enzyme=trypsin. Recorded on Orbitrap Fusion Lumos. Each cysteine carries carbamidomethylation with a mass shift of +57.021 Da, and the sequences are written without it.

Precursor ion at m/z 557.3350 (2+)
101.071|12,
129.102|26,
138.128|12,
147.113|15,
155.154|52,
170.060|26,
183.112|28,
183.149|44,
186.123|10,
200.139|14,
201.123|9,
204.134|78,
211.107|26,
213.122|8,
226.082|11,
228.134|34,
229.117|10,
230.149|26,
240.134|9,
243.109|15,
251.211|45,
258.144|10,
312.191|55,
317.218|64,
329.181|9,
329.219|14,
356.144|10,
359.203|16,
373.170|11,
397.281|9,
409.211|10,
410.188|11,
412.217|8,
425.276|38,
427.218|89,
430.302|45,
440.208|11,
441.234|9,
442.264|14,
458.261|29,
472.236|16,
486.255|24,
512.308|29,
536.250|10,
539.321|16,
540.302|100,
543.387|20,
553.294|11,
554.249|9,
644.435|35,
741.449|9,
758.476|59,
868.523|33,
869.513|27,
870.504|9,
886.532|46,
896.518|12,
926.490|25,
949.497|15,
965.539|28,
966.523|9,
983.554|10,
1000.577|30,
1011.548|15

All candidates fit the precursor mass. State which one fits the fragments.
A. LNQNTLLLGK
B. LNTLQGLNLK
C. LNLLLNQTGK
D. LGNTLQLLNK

Select A (LNQNTLLLGK).

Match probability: 0.99
Interpreted peaks:
204.134	y2
317.218	y3
758.476	y7
886.532	y8
430.302	y4
644.435	y6
228.134	b2
868.523	y8-H2O
1000.577	y9
869.513	y8-NH3
211.107	b2-NH3
129.102	y1-H2O
543.387	y5
147.113	y1
200.139	a2
442.264	internal-NTLL
101.071	Imm-Q
186.123	y2-H2O
983.554	y9-NH3
741.449	y7-NH3
397.281	internal-LLLG
329.181	internal-NTL